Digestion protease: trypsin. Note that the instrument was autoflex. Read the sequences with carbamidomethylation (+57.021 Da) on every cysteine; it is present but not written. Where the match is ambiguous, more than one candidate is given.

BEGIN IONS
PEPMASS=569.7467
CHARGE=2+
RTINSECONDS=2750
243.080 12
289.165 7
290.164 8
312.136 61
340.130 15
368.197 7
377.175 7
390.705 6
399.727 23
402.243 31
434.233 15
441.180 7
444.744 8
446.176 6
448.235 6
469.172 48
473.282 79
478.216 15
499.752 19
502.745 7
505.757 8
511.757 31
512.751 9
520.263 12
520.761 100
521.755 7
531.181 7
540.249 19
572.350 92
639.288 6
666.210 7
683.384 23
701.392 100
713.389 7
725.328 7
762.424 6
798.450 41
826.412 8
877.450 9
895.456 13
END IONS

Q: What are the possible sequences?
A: (ac)-MS(ph)PEVALNR [almost certain]

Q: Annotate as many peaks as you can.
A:
- b(2)-H3PO4+, 243.080
- y(2)+, 289.165
- b(3)-H3PO4+, 340.130
- y(7)++, 399.727
- y(3)+, 402.243
- y(8)-H3PO4++, 434.233
- b(4)-H3PO4+, 469.172
- y(4)+, 473.282
- p-H3PO4++, 520.761
- y(5)+, 572.350
- b(6)-H3PO4+, 639.288
- b(5)+, 666.210
- y(6)-H2O+, 683.384
- y(6)+, 701.392
- y(7)+, 798.450